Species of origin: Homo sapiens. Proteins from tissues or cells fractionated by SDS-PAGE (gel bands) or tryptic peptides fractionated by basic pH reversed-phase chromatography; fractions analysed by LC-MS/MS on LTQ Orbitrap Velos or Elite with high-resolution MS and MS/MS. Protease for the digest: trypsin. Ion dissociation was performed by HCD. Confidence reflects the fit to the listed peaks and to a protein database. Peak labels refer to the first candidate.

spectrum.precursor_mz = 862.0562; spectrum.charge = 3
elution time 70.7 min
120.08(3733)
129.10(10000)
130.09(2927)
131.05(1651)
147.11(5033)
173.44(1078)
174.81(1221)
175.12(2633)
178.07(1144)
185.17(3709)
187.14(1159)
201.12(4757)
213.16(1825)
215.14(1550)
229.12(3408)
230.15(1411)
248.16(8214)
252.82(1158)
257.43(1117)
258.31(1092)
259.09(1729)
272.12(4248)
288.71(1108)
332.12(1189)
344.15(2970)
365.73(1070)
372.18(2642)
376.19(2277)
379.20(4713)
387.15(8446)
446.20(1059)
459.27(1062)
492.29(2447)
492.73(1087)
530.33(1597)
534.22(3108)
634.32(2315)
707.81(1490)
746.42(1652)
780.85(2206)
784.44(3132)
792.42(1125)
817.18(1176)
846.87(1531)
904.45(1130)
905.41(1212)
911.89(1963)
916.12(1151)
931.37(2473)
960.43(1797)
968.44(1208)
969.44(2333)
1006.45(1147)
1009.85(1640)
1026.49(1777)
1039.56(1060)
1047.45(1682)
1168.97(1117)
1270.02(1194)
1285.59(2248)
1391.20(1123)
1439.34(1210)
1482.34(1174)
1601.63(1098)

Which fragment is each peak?
y1	147.11
y2	248.16
y3	379.20
y4	492.29
y10	1285.59
y15 2+	969.44
b2	272.12
b3	387.15
b4	534.22
b7	904.45
b11 2+	707.81
y1-H2O	129.10
y1-NH3	130.09
y2-H2O	230.15
y15-H2O 2+	960.43
a1	131.05
internal LEE	372.18
internal IDF	376.19
imm(F)	120.08

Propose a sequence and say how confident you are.
  (+43.01)-DIDFLKEEEHDC(+57.02)FLEEIMTK (prob. 99%)

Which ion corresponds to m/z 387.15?
The signal at m/z 387.15 is annotated b3: the first 3 residues (DID), charge 1+.

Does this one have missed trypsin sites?
Yes, 1: after K6.

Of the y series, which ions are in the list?
y1, y2, y3, y4, y10 and y15.